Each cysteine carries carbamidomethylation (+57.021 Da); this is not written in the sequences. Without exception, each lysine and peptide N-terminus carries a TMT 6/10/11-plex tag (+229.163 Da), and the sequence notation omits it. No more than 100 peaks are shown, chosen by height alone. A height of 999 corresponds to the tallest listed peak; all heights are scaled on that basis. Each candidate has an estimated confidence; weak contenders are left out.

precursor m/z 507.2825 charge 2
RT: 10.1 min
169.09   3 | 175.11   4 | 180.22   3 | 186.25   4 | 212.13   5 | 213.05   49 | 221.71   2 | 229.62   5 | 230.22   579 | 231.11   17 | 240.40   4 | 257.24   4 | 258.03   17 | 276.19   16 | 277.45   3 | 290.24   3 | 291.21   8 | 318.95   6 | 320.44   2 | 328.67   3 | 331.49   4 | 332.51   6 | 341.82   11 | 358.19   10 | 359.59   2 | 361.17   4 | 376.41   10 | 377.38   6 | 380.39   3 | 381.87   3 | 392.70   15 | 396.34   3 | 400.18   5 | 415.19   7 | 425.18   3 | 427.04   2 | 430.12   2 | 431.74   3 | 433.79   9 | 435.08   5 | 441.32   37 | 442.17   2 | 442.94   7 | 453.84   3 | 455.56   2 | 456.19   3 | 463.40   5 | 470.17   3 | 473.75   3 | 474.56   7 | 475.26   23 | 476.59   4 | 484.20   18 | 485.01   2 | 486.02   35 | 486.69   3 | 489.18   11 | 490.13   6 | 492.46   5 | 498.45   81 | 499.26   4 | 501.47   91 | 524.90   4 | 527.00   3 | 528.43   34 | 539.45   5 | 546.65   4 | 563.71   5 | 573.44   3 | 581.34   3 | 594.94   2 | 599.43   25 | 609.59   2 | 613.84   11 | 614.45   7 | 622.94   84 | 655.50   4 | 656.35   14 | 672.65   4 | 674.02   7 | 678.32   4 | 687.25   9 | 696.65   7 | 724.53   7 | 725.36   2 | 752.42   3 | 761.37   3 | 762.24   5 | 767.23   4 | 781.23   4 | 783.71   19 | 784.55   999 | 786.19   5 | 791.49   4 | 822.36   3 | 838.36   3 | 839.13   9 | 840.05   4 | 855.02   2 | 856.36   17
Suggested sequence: GLQAGQPN
P(correct): 0.99
PTMs: only the fixed ones; Chemical formula: C40[13C]4H73N12[15N]O14; Theoretical neutral mass: 1012.5504 Da; Precursor mass error: -0.0 ppm; Share of listed intensity explained: 71%; Bond coverage: 3 of 7; Protein match: E3 ubiquitin-protein ligase RNF213 (Rnf213, E9Q555); Residues: 1786-1793; Species: Mus musculus; Measured neutral mass: 1012.550 Da; Residues the ladder does not order: G1-Q3, G5-Q6, P7-N8
What each peak is: y2-NH3 213.05, y2 230.22, y5 486.02, prec-H2O 2+ 498.45, b3 528.43, b4 599.43, b6 784.55

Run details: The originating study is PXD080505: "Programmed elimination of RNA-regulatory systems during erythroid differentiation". The study covers Homo sapiens and Mus musculus. The sample: material: sorted blood reticulocytes; method: TMT multiplexed, SPS-MS3 with FAIMS; fraction: BPRP fraction 11. Digested with trypsin. Fragmented by CID. Fragment m/z values are accurate only to about 0.5.